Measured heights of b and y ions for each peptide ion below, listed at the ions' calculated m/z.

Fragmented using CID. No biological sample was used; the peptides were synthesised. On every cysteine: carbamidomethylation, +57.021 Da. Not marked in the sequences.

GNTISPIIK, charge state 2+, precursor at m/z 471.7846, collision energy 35
147.113 4 y1
172.072 12 b2
260.197 5 y2
273.119 26 b3
335.729 1 y6 2+
373.281 1 y3
386.203 43 b4
386.252 43 y7 2+
443.274 1 y8 2+
557.366 100 y5
670.450 53 y6
683.372 2 b7
771.497 33 y7
796.456 15 b8

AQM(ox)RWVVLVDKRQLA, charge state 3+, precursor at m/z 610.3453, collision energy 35
200.103 4 b2
203.139 2 y2
244.153 3 y4 2+
252.123 1 b4 2+
308.200 57 y5 2+
331.198 8 y3
345.163 7 b5 2+
347.138 3 b3
365.714 16 y6 2+
394.697 24 b6 2+
415.248 29 y7 2+
444.231 18 b7 2+
471.790 43 y8 2+
487.299 63 y4
500.773 29 b8 2+
503.239 9 b4
521.324 24 y9 2+
550.308 33 b9 2+
570.859 22 y10 2+
615.394 45 y5
663.898 6 y11 2+
671.869 2 b11 2+
689.319 12 b5
730.421 100 y6
788.387 45 b6
813.948 13 b13 2+
815.466 21 y13 2+
829.489 78 y7
870.491 10 b14 2+
879.496 5 y14 2+
887.456 55 b7
942.573 46 y8
1000.540 29 b8
1041.641 15 y9
1099.608 6 b9
1140.710 1 y10
1214.635 22 b10
1326.789 1 y11

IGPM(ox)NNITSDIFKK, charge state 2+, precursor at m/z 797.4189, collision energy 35
268.166 1 b3
275.208 2 y2
415.201 2 b4
419.737 1 y7 2+
422.276 7 y3
476.279 1 y8 2+
529.244 2 b5
533.301 1 y9 2+
535.360 17 y4
590.322 1 y10 2+
643.287 3 b6
650.387 6 y5
712.366 100 y12 2+
724.366 3 b13 2+
737.419 11 y6
740.877 45 y13 2+
756.371 18 b7
838.467 20 y7
857.419 2 b8
944.451 1 b9
951.551 9 y8
1059.478 13 b10
1065.594 7 y9
1172.562 6 b11
1179.637 9 y10
1319.630 7 b12
1326.672 1 y11
1423.725 1 y12
1447.725 5 b13
1480.746 1 y13

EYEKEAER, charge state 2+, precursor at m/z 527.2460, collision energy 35
175.119 26 y1
252.624 1 y4 2+
293.113 10 b2
304.162 11 y2
316.672 42 y5 2+
340.150 2 b5 2+
375.199 71 y3
381.193 19 y6 2+
422.156 11 b3
440.190 5 b7 2+
462.725 98 y7 2+
504.241 100 y4
550.251 6 b4
632.336 70 y5
679.293 10 b5
750.330 3 b6
761.379 68 y6
879.373 15 b7
924.442 1 y7

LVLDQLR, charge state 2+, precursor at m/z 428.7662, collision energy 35
175.119 1 y1
213.160 34 b2
288.203 2 y2
322.690 5 y5 2+
326.244 4 b3
372.224 1 y6 2+
416.262 3 y3
441.271 1 b4
531.289 12 y4
569.329 1 b5
644.373 100 y5
682.413 1 b6
743.441 2 y6

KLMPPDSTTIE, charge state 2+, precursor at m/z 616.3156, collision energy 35
242.186 4 b2
261.145 6 y2
284.170 1 b5 2+
362.192 1 y3
373.227 44 b3
385.199 1 b7 2+
463.240 1 y4
470.280 3 b4
486.247 11 b9 2+
542.789 96 b10 2+
550.272 4 y5
567.332 2 b5
665.299 1 y6
682.359 4 b6
762.352 3 y7
769.391 2 b7
859.404 100 y8
870.439 4 b8
971.487 15 b9
990.445 6 y9
1084.571 22 b10
1103.529 4 y10

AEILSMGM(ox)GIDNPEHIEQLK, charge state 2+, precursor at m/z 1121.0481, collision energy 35
314.171 1 b3
388.255 7 y3
427.255 3 b4
514.287 13 b5
517.298 20 y4
630.382 18 y5
645.328 5 b6
668.349 1 y11 2+
696.859 2 y12 2+
702.349 5 b7
767.441 42 y6
770.377 3 y13 2+
798.888 12 y14 2+
806.361 2 b15 2+
849.384 10 b8
864.408 23 y15 2+
896.484 7 y7
906.406 5 b9
907.924 38 y16 2+
927.424 3 b17 2+
964.466 33 y17 2+
991.453 29 b18 2+
993.536 100 y8
1019.490 21 b10
1021.008 32 y18 2+
1047.995 10 b19 2+
1085.530 4 y19 2+
1107.579 87 y9
1134.517 9 b11
1222.606 64 y10
1248.560 15 b12
1335.690 8 y11
1392.712 54 y12
1474.655 7 b14
1539.747 9 y13
1596.769 45 y14
1611.714 14 b15
1724.798 25 b16
1727.809 12 y15
1814.841 18 y16
1853.841 18 b17
1927.925 2 y17
1981.899 5 b18

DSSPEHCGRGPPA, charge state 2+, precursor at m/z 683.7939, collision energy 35
203.066 1 b2
284.160 6 y3
290.098 1 b3
341.182 5 y4
387.151 1 b4
426.201 21 y8 2+
490.722 2 y9 2+
497.283 3 y5
513.707 2 b9 2+
516.194 2 b5
539.248 100 y10 2+
542.217 3 b10 2+
554.305 21 y6
582.764 37 y11 2+
590.744 15 b11 2+
626.280 85 y12 2+
639.270 9 b12 2+
653.253 13 b6
714.335 37 y7
813.283 9 b7
851.394 26 y8
870.305 2 b8
980.437 5 y9
1026.406 11 b9
1077.489 13 y10
1083.427 8 b10
1164.521 1 y11
1180.480 1 b11

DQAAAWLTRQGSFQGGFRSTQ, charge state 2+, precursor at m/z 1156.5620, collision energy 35
335.156 1 y3
386.167 1 b4
457.204 2 b5
491.257 1 y4
571.291 1 b10 2+
586.278 1 y11 2+
638.326 1 y5
643.283 2 b6
643.318 2 b12 2+
650.307 1 y12 2+
695.347 2 y6
728.358 1 y13 2+
752.369 6 y7
756.367 2 b7
778.882 1 y14 2+
780.881 1 b14 2+
809.392 1 b15 2+
835.424 2 y15 2+
857.415 1 b8
880.427 3 y8
911.437 1 b17 2+
928.464 4 y16 2+
963.982 4 y17 2+
989.488 13 b18 2+
999.501 5 y18 2+
1013.516 8 b9
1027.496 6 y9
1033.004 3 b19 2+
1035.019 11 y19 2+
1099.048 100 y20 2+
1114.528 5 y10
1141.575 6 b10
1171.549 9 y11
1198.596 2 b11
1285.628 3 b12
1299.608 9 y12
1432.697 3 b13
1455.709 1 y13
1556.756 1 y14
1560.755 5 b14
1617.777 2 b15
1669.840 1 y15
1674.798 1 b16
1821.867 2 b17
1855.920 1 y16
1926.957 1 y17
1977.968 1 b18
1997.994 1 y18

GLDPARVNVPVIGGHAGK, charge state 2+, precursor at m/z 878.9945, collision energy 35
275.171 1 y3
286.140 1 b3
383.193 1 b4
412.230 1 y4
418.243 1 y9 2+
454.230 1 b5
469.252 1 y5
510.285 1 b10 2+
526.273 6 y6
574.333 1 y12 2+
610.331 2 b6
616.362 1 b12 2+
639.357 4 y7
652.383 1 y13 2+
673.383 1 b14 2+
687.902 1 y14 2+
709.399 1 b7
736.428 100 y15 2+
738.426 1 y8
741.912 8 b15 2+
777.431 10 b16 2+
793.942 3 y16 2+
805.942 5 b17 2+
823.442 3 b8
835.478 15 y9
850.484 1 y17 2+
922.510 12 b9
934.547 2 y10
1019.563 1 b10
1048.590 1 y11
1118.632 5 b11
1147.658 2 y12
1231.716 7 b12
1288.737 2 b13
1303.759 1 y13
1345.759 3 b14
1374.796 1 y14
1471.849 1 y15
1482.818 1 b15
1553.855 1 b16
1610.876 1 b17

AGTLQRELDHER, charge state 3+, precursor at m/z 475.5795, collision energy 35
152.584 1 y2 2+
175.119 7 y1
221.114 23 y3 2+
230.114 11 b3
278.627 7 y4 2+
304.162 9 y2
314.182 2 b6 2+
335.169 11 y5 2+
343.198 5 b4
378.704 2 b7 2+
399.691 12 y6 2+
435.246 6 b8 2+
441.220 32 y3
471.256 9 b5
492.759 5 b9 2+
541.771 100 y8 2+
556.247 37 y4
561.289 7 b10 2+
598.313 90 y9 2+
625.810 13 b11 2+
627.357 2 b6
648.836 88 y10 2+
669.331 10 y5
677.347 70 y11 2+
756.400 8 b7
798.374 2 y6
869.484 3 b8
984.511 9 b9

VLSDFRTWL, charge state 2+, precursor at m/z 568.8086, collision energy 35
213.160 24 b2
288.169 3 y4 2+
300.192 4 b3
318.181 3 y2
410.222 1 b7 2+
415.219 6 b4
419.216 2 y6 2+
419.229 2 y3
462.732 9 y7 2+
503.261 34 b8 2+
519.274 9 y8 2+
562.287 1 b5
575.330 4 y4
718.388 6 b6
722.398 14 y5
819.436 7 b7
837.425 10 y6
924.457 100 y7
1005.515 7 b8
1037.542 2 y8

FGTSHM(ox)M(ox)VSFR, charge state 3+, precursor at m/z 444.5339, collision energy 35
175.119 3 y1
205.097 20 b2
205.113 20 y3 2+
254.648 1 y4 2+
265.622 1 b5 2+
306.145 7 b3
322.187 4 y2
328.165 3 y5 2+
339.139 3 b6 2+
393.177 2 b4
401.683 27 y6 2+
409.219 27 y3
412.657 15 b7 2+
462.191 4 b8 2+
470.212 21 y7 2+
508.288 6 y4
513.728 39 y8 2+
530.236 5 b5
564.252 97 y9 2+
579.241 2 b10 2+
592.763 100 y10 2+
655.323 3 y5
677.271 1 b6
802.359 1 y6
824.307 1 b7
939.418 1 y7
1010.407 1 b9
1026.450 1 y8